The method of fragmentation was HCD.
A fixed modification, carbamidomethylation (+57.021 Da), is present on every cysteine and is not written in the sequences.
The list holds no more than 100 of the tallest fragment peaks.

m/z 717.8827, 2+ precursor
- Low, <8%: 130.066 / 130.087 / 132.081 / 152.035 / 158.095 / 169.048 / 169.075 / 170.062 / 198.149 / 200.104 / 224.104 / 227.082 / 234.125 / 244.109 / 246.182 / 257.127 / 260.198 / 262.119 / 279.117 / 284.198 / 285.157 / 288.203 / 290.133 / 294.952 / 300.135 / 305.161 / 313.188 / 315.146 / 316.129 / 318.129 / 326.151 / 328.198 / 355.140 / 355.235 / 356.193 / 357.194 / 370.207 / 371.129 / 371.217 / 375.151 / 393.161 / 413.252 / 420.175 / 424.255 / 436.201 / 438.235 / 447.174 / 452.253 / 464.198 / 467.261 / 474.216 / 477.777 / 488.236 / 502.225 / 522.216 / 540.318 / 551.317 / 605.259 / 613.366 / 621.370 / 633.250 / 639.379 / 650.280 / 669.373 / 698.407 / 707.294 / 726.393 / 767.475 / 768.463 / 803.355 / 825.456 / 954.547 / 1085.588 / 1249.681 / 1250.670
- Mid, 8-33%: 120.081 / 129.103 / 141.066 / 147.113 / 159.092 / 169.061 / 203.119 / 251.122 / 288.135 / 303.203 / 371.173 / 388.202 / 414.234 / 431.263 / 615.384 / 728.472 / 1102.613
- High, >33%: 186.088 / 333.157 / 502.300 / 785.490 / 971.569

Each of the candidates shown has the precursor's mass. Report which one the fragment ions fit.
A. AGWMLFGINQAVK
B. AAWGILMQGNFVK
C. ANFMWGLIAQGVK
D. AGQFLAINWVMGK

Candidate C. Number of matched b and y ions: 3 for A, 2 for B, 16 for C and 2 for D.

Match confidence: confident
Fragment annotation: 120.081 immonium F | 129.103 y1-H2O | 130.087 y1-NH3 | 147.113 y1 | 158.095 a2 | 159.092 immonium W | 169.061 b2-NH3 | 186.088 b2 | 200.104 AQ internal | 234.125 NF-CO internal | 244.109 WG internal | 246.182 y2 | 251.122 FM-CO internal | 257.127 AQG internal | 262.119 NF internal | 279.117 FM internal | 284.198 GLI internal | 285.157 QGV internal | 290.133 MW-CO internal | 303.203 y3 | 305.161 a3 | 313.188 IAQ internal | 315.146 b3-H2O | 316.129 b3-NH3 | 318.129 MW internal | 333.157 b3 | 355.235 GLIA internal | 356.193 AQGV internal | 357.194 WGL internal | 370.207 IAQG internal | 375.151 MWG internal | 393.161 NFM internal | 413.252 y4-H2O | 414.234 y4-NH3 | 431.263 y4 | 436.201 a4 | 447.174 b4-NH3 | 464.198 b4 | 477.777 y9-NH3++ | 488.236 MWGL internal | 502.300 y5 | 522.216 FMWG internal | 615.384 y6 | 633.250 b5-NH3 | 650.280 b5 | 707.294 b6 | 728.472 y7 | 768.463 y8-NH3 | 785.490 y8 | 803.355 b7-NH3 | 954.547 y9-NH3 | 971.569 y9 | 1085.588 y10-NH3 | 1102.613 y10 | 1249.681 y11